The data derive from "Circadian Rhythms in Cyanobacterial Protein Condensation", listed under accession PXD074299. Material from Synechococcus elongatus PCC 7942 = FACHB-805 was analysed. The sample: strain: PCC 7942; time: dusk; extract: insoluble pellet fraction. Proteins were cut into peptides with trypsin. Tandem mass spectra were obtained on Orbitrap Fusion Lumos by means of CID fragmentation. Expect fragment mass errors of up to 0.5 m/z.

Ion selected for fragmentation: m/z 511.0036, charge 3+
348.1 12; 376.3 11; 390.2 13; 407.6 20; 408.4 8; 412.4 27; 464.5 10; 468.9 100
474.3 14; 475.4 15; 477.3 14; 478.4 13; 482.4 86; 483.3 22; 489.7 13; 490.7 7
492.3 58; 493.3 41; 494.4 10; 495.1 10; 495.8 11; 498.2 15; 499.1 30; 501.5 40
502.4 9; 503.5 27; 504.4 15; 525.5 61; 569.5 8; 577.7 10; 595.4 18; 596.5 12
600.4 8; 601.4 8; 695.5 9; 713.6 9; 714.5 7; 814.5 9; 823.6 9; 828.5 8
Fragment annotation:
482.4,y4
595.4,y5
695.5,b5
823.6,b6
412.4,b6^2+
Possible peptides: {"[TMT6plex]-GVPIVQLLPIPR": "90%"}
Modifications: a TMT 6/10/11-plex tag on the N-terminus; Formula: C70[13C]4H128N17[15N]O16; Precursor error: +1.9 ppm; Cleavages seen: 4 of 11; Protein match: DNA gyrase subunit A (gyrA, Q31RN3); Protein positions: 585-596; Order not fixed by the main ion series: G1-V5, P9-R12